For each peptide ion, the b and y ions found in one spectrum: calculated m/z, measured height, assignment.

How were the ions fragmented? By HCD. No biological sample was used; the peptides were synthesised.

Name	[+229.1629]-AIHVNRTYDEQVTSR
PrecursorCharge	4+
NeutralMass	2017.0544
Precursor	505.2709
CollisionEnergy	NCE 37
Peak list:
- 175.119	330 <y1>
- 231.637	10 <y4²⁺>
- 262.151	220 <y2>
- 276.179	390 <b3²⁺>
- 301.207	440 <b1>
- 307.526	60 <b6³⁺>
- 325.713	50 <b4²⁺>
- 341.208	40 <b7³⁺>
- 363.199	990 <y3>
- 382.734	30 <b5²⁺>
- 414.291	1000 <b2>
- 433.905	540 <b9³⁺>
- 460.785	70 <b6²⁺>
- 462.267	650 <y4>
- 476.919	160 <b10³⁺>
- 511.309	60 <b7²⁺>
- 519.605	80 <b11³⁺>
- 535.597	30 <y13³⁺>
- 551.350	360 <b3>
- 573.292	250 <y14³⁺>
- 590.326	200 <y5>
- 592.841	90 <b8²⁺>
- 627.807	20 <y10²⁺>
- 650.354	880 <b9²⁺>
- 684.829	210 <y11²⁺>
- 714.875	600 <b10²⁺>
- 719.368	140 <y6>
- 734.363	280 <y12²⁺>
- 778.905	260 <b11²⁺>
- 802.892	30 <y13²⁺>
- 834.395	30 <y7>
- 997.458	20 <y8>
- 1098.506	40 <y9>
$$$$

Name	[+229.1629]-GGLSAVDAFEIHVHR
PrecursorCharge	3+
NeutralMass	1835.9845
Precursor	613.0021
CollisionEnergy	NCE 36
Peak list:
- 175.119	710 <y1>
- 274.656	210 <y4²⁺>
- 312.178	220 <y2>
- 411.246	280 <y3>
- 469.254	90 <y7²⁺>
- 544.329	480 <b4>
- 548.305	670 <y4>
- 615.366	1000 <b5>
- 661.389	380 <y5>
- 714.435	100 <b6>
- 790.432	470 <y6>
- 829.462	700 <b7>
- 900.499	380 <b8>
- 937.500	340 <y7>
- 1008.537	110 <y8>
- 1123.564	380 <y9>
- 1176.610	240 <b10>
$$$$

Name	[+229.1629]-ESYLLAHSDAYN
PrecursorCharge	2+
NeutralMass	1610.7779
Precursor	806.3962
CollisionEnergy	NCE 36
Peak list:
- 133.061	20 <y1>
- 296.124	40 <y2>
- 359.213	60 <b1>
- 446.245	70 <b2>
- 522.290	130 <b7²⁺>
- 565.806	120 <b8²⁺>
- 609.308	320 <b3>
- 623.319	710 <b9²⁺>
- 658.838	210 <b10²⁺>
- 706.279	30 <y6>
- 722.392	770 <b4>
- 740.370	20 <b11²⁺>
- 777.316	20 <y7>
- 835.476	810 <b5>
- 906.513	1000 <b6>
- 1043.572	20 <b7>
$$$$

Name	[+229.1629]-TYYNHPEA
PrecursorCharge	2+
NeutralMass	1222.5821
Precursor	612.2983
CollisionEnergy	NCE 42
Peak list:
- 219.098	110 <y2>
- 316.150	450 <y3>
- 331.218	310 <b1>
- 453.209	10 <y4>
- 454.727	50 <b5²⁺>
- 494.281	500 <b2>
- 657.345	560 <b3>
- 771.387	1000 <b4>
- 908.446	60 <b5>
$$$$

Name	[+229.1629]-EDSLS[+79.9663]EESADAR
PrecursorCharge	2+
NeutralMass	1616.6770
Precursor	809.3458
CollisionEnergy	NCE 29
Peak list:
- 175.119	170 <y1>
- 246.156	1000 <y2>
- 359.213	110 <b1>
- 361.183	40 <y3>
- 474.240	260 <b2>
- 519.252	100 <y5>
- 561.272	60 <b3>
- 648.295	80 <y6>
- 674.356	70 <b4>
- 777.337	120 <y7>
- 1144.452	20 <y10>
- 1372.536	60 <b10>
$$$$

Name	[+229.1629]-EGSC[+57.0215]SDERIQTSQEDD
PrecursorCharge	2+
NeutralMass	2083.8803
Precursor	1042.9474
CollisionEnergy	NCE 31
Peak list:
- 359.213	120 <b1>
- 416.234	30 <b2>
- 503.266	40 <b3>
- 663.297	30 <b4>
- 696.325	90 <b10²⁺>
- 746.849	60 <b11²⁺>
- 750.329	30 <b5>
- 854.394	110 <b13²⁺>
- 865.356	760 <b6>
- 918.915	240 <b14²⁺>
- 976.429	1000 <b15²⁺>
- 994.398	80 <b7>
- 1091.496	60 <y9>
- 1150.500	30 <b8>
- 1220.539	600 <y10>
- 1492.690	30 <b11>
$$$$

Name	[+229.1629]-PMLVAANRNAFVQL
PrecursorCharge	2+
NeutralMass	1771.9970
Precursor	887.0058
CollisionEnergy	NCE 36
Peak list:
- 132.102	99 <y1>
- 260.160	132 <y2>
- 458.263	1000 <b2>
- 541.821	154 <b8²⁺>
- 571.348	747 <b3>
- 634.361	330 <b10²⁺>
- 670.416	846 <b4>
- 707.895	736 <b11²⁺>
- 741.453	439 <b5>
- 757.429	615 <b12²⁺>
- 812.490	286 <b6>
- 821.458	868 <b13²⁺>
- 926.533	198 <b7>
- 961.521	176 <y8>
- 1032.558	187 <y9>
- 1103.596	527 <y10>
- 1202.664	505 <y11>
- 1315.748	286 <y12>
$$$$

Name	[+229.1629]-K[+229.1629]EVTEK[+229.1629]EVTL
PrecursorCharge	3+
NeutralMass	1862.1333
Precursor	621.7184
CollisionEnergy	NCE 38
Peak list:
- 132.102	67 <y1>
- 233.150	311 <y2>
- 294.218	200 <b1²⁺>
- 358.739	1000 <b2²⁺>
- 408.273	489 <b3²⁺>
- 458.797	200 <b4²⁺>
- 523.318	311 <b5²⁺>
- 587.428	22 <b1>
- 701.947	89 <b6²⁺>
- 716.471	67 <b2>
- 766.469	289 <b7²⁺>
- 815.539	67 <b3>
- 816.003	111 <b8²⁺>
- 818.518	156 <y5>
- 866.527	22 <b9²⁺>
- 916.587	44 <b4>
- 947.561	67 <y6>
- 1045.629	44 <b5>
- 1048.609	178 <y7>
- 1147.677	67 <y8>
- 1276.720	44 <y9>
$$$$

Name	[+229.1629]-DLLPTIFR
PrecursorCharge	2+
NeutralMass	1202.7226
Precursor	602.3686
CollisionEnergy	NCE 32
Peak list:
- 175.119	830 <y1>
- 322.187	80 <y2>
- 345.197	520 <b1>
- 435.271	30 <y3>
- 458.281	380 <b2>
- 536.319	20 <y4>
- 571.365	1000 <b3>
- 633.372	490 <y5>
- 668.418	30 <b4>
- 746.456	180 <y6>
- 769.466	370 <b5>
- 859.540	360 <y7>
- 882.550	280 <b6>
- 1029.618	160 <b7>
$$$$

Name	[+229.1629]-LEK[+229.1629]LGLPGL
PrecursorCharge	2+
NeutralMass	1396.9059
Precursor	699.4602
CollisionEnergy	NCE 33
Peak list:
- 286.176	390 <y3>
- 343.254	40 <b1>
- 399.260	20 <y4>
- 471.823	80 <b4²⁺>
- 472.297	40 <b2>
- 500.334	230 <b5²⁺>
- 556.876	1000 <b6²⁺>
- 605.402	40 <b7²⁺>
- 633.913	70 <b8²⁺>
- 999.660	20 <b5>
- 1055.666	10 <y8>
- 1112.744	50 <b6>
$$$$